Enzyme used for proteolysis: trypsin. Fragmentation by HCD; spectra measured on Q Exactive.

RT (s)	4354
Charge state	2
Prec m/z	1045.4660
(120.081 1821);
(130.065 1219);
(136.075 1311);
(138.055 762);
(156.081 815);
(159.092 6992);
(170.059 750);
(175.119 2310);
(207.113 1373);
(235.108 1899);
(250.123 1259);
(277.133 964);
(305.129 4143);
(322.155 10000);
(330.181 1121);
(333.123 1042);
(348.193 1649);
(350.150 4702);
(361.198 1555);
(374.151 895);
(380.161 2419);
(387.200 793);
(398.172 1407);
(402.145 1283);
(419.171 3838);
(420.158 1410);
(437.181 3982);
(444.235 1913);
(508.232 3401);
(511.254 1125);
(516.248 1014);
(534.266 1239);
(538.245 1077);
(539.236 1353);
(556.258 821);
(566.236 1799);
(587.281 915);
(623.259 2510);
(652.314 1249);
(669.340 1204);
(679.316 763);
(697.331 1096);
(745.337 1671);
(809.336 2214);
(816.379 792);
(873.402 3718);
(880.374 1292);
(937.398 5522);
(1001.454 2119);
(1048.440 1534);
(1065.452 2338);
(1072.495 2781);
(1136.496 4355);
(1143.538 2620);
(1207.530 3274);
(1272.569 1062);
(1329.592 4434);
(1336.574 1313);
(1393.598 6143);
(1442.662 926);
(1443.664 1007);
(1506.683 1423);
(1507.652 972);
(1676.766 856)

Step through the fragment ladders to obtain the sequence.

From precursor m/z 1045.4660 and charge 2+, the neutral mass comes to 2088.917 Da.

Reading from the C-terminal end, the y series starts at water plus a proton (19.018):
y1 175.119: +156.101 = R
y2 361.198: +186.079 = W
y3 508.232: +147.034 = M(+15.99)
y4 623.259: +115.027 = D
y5 809.336: +186.077 = W
y6 880.374: +71.038 = A
y7 937.398: +57.024 = G
y8 1065.452: +128.054 = Q
y9 1136.496: +71.044 = A
y10 1207.530: +71.034 = A
y11 1336.574: +129.044 = E
y12 1393.598: +57.024 = G
y13 1506.683: +113.085 = L/I
How far from the last y ion to MH+? 583.24 = residues not identified by this step

Start at 1.007 (a proton) and follow the b series from the N-terminus:
b2 350.150: +349.143 = a gap consistent with W + Y
b3 437.181: +87.031 = S
b5 697.331: +260.150 = a gap consistent with F + L/I

Between the cleavages of b 437.181 and y 1506.683, by the precursor mass: 147.07 = F

That gives <349.143>SFLGEAAQGAWDM(ox)WR; these steps do not settle the rest. Any L could be I.

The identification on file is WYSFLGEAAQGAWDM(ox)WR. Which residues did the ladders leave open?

WY weighs 349.143, for the gap of 349.143.
Whole peptide: calculated 2088.915 Da, measured 2088.917.

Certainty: 0.99
Ions assigned:
322.155,a2
159.092,imm. W
1393.598,y12
937.398,y7
350.150,b2
1329.592,y12-64
1136.496,y9
437.181,b3
419.171,b3-18
873.402,y7-64
508.232,y3
1207.530,y10
1072.495,y9-64
1143.538,y10-64
623.259,y4
380.161,int YSF-18
1065.452,y8
175.119,y1
809.336,y5
1001.454,y8-64
444.235,y3-64
235.108,int SF
120.081,imm. F
566.236,b4-18
745.337,y13-17^2
348.193,int SFL
361.198,y2
1048.440,y8-17
1506.683,y13
398.172,int YSF
207.113,int SF-28
1336.574,y11
136.075,imm. Y
880.374,y6
669.340,a5
511.254,int YSFL
330.181,int SFL-18
697.331,b5
1272.569,y11-64
816.379,y6-64
679.316,b5-18